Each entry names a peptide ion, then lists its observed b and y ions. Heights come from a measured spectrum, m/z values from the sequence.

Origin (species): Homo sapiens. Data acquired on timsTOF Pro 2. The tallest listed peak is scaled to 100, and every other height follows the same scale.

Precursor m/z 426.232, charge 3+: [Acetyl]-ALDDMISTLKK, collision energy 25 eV
275.208=16 (y2)
388.292=14 (y3)
410.752=20 (y7(2+))
468.265=38 (y8(2+))
489.340=12 (y4)
525.779=84 (y9(2+))
576.372=100 (y5)
582.321=33 (y10(2+))
689.456=48 (y6)
820.496=35 (y7)
935.523=8 (y8)
1050.550=13 (y9)

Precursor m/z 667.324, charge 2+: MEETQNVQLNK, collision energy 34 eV
261.090=100 (b2)
491.181=72 (b4)
502.298=36 (y4)
601.367=59 (y5)
619.239=74 (b5)
715.410=61 (y6)
733.282=39 (b6)
832.351=43 (b7)
843.468=61 (y7)
944.516=52 (y8)
1073.493=26 (b9)
1073.559=47 (y9)
1202.601=56 (y10)

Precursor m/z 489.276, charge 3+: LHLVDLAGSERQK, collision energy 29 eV
251.150=25 (b2)
275.171=2 (y2)
324.177=19 (y5(2+))
352.688=40 (y6(2+))
364.234=19 (b3)
388.206=31 (y7(2+))
410.240=30 (b8(2+))
431.272=18 (y3)
444.749=23 (y8(2+))
453.756=43 (b9(2+))
502.262=48 (y9(2+))
518.277=15 (b10(2+))
551.796=28 (y10(2+))
560.315=20 (y4)
578.330=71 (b5)
608.338=23 (y11(2+))
647.347=18 (y5)
660.357=39 (b12(2+))
691.414=47 (b6)
704.369=100 (y6)
775.406=51 (y7)
888.490=22 (y8)
906.504=16 (b9)
1003.517=31 (y9)
1035.547=15 (b10)
1102.585=13 (y10)

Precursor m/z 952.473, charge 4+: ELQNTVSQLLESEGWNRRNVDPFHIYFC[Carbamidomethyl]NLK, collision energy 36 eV
371.193=86 (b3)
586.283=67 (b5)
669.837=30 (y10(2+))
685.352=61 (b6)
844.402=100 (y6)
957.486=38 (y7)
1013.526=58 (b9)
1094.545=80 (y8)
1235.109=17 (b21(2+))
1255.653=78 (b11)
1338.666=54 (y10)

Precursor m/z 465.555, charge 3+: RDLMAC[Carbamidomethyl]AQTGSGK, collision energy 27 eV
272.135=42 (b2)
348.188=83 (y4)
385.219=29 (b3)
449.235=79 (y5)
516.260=68 (b4)
577.294=48 (y6)
587.297=100 (b5)
648.331=52 (y7)
747.328=9 (b6)
808.362=29 (y8)
818.365=75 (b7)
879.399=22 (y9)
946.423=23 (b8)

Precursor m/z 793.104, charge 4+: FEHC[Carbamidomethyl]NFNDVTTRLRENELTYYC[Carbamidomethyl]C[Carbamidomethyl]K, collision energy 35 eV
307.143=100 (y2)
414.177=77 (b3)
467.174=65 (y3)
574.208=57 (b4)
688.251=43 (b5)
1064.389=58 (b8)

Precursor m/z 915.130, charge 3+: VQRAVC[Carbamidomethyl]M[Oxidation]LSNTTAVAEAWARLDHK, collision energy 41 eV
498.772=83 (y8(2+))
512.283=75 (y4)
531.265=83 (b9(2+))
668.384=100 (y5)
774.387=77 (b14(2+))
784.913=80 (y14(2+))
861.407=43 (b7)
874.427=52 (b16(2+))
925.500=70 (y7)
1230.610=67 (b22(2+))
1448.698=13 (b13)

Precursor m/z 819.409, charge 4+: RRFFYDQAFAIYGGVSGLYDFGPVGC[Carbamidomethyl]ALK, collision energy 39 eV
331.234=66 (y3)
372.707=78 (y7(2+))
401.218=97 (y8(2+))
443.222=76 (b6(2+))
474.752=15 (y9(2+))
491.265=34 (y4)
548.286=69 (y5)
613.797=86 (y11(2+))
616.304=50 (b9(2+))
647.354=14 (y6)
651.823=86 (b10(2+))
708.365=58 (b11(2+))
744.407=81 (y7)
789.896=90 (b12(2+))
801.429=100 (y8)
818.407=52 (b13(2+))
820.411=35 (y16(2+))
846.918=76 (b14(2+))
885.437=45 (b6)
896.452=75 (b15(2+))
948.497=43 (y9)
968.479=80 (b17(2+))
1025.021=54 (b18(2+))
1063.524=67 (y10)
1164.066=47 (b20(2+))
1226.587=63 (y11)
1266.111=70 (b22(2+))
1339.672=41 (y12)
1396.693=43 (y13)
1578.785=22 (b12)

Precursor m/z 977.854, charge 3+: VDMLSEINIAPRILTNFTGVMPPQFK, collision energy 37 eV
346.143=75 (b3)
459.227=74 (b4)
519.293=70 (y4)
616.345=98 (y5)
675.302=58 (b6)
726.898=83 (b13(2+))
740.387=65 (y13(2+))
747.386=84 (y6)
783.440=74 (b14(2+))
788.386=70 (b7)
833.963=88 (b15(2+))
846.454=98 (y7)
890.985=86 (b16(2+))
902.429=61 (b8)
903.476=49 (y8)
923.506=49 (y16(2+))
959.024=55 (y17(2+))
964.519=100 (b17(2+))
1004.523=53 (y9)
1015.043=16 (b18(2+))
1015.513=67 (b9)
1015.566=59 (y18(2+))
1072.588=45 (y19(2+))
1086.550=43 (b10)
1093.088=6 (b20(2+))
1129.130=49 (y20(2+))
1151.592=14 (y10)
1158.608=74 (b21(2+))
1183.603=6 (b11)
1237.167=55 (y22(2+))
1255.661=38 (b23(2+))
1293.709=20 (y23(2+))
1366.682=45 (y12)
1565.872=43 (b14)

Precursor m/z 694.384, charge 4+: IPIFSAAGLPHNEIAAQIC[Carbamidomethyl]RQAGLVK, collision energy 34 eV
211.144=75 (b2)
324.228=55 (b3)
466.261=33 (y8(2+))
471.297=24 (b4)
552.814=75 (b11(2+))
558.329=37 (b5)
586.832=67 (y10(2+))
657.869=34 (y12(2+))
700.403=28 (b7)
714.411=71 (y13(2+))
757.424=56 (b8)
778.932=13 (y14(2+))
835.954=38 (y15(2+))
870.508=37 (b9)
904.483=49 (y16(2+))
922.507=42 (b18(2+))
931.514=23 (y8)
953.010=39 (y17(2+))
1009.552=38 (y18(2+))
1038.063=100 (y19(2+))
1073.581=44 (y20(2+))
1080.573=36 (b20(2+))
1109.100=30 (y21(2+))
1152.616=40 (y22(2+))
1226.150=69 (y23(2+))
1314.731=11 (y12)

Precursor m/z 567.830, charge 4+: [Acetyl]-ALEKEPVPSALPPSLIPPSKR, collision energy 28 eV
349.221=79 (y6(2+))
449.279=97 (y8(2+))
584.352=29 (y5)
686.380=83 (b13(2+))
697.436=21 (y6)
786.438=57 (b15(2+))
842.980=63 (b16(2+))
897.552=100 (y8)

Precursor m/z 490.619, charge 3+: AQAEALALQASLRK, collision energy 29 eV
503.330=39 (y4)
535.838=100 (y10(2+))
574.367=83 (y5)
600.359=38 (y11(2+))
635.878=64 (y12(2+))
655.341=81 (b7)
662.373=79 (b13(2+))
702.426=72 (y6)
886.547=90 (y8)
1070.668=75 (y10)

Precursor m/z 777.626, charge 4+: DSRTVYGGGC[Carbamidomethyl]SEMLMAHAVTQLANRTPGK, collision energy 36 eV
301.187=87 (y3)
359.167=39 (b3)
372.212=66 (y7(2+))
390.188=35 (b7(2+))
447.209=55 (b9(2+))
492.783=32 (y9(2+))
527.225=31 (b10(2+))
543.307=31 (y10(2+))
558.336=30 (y5)
559.283=26 (b5)
570.741=39 (b11(2+))
592.841=66 (y11(2+))
628.359=37 (y12(2+))
635.262=62 (b12(2+))
672.379=45 (y6)
696.889=8 (y13(2+))
700.782=44 (b13(2+))
722.347=52 (b6)
732.408=100 (y14(2+))
743.416=41 (y7)
779.368=28 (b7)
797.928=44 (y15(2+))
836.390=36 (b8)
854.470=71 (y16(2+))
856.500=28 (y8)
858.363=34 (b16(2+))
893.411=59 (b9)
919.990=47 (y17(2+))
926.892=34 (b17(2+))
962.411=32 (b18(2+))
984.511=88 (y18(2+))
984.559=47 (y9)
1011.945=36 (b19(2+))
1028.027=40 (y19(2+))
1053.442=50 (b10)
1062.469=32 (b20(2+))
1085.606=34 (y10)
1108.043=32 (y20(2+))
1126.498=8 (b21(2+))
1140.474=8 (b11)
1184.675=30 (y11)
1193.575=50 (y23(2+))
1255.712=23 (y12)
1269.516=31 (b12)
1353.631=31 (b25(2+))
1392.771=28 (y13)
1400.557=14 (b13)

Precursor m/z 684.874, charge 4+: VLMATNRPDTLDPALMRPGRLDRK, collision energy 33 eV
213.160=88 (b2)
303.214=100 (y2)
344.200=67 (b3)
415.237=89 (b4)
499.304=30 (y8(2+))
531.325=64 (y4)
621.367=90 (y10(2+))
705.412=78 (y12(2+))
762.925=77 (y13(2+))
841.500=52 (y7)
869.991=97 (y15(2+))
998.509=64 (b9)
1099.556=62 (b10)
1319.207=7 (y23(2+))
1327.667=16 (b12)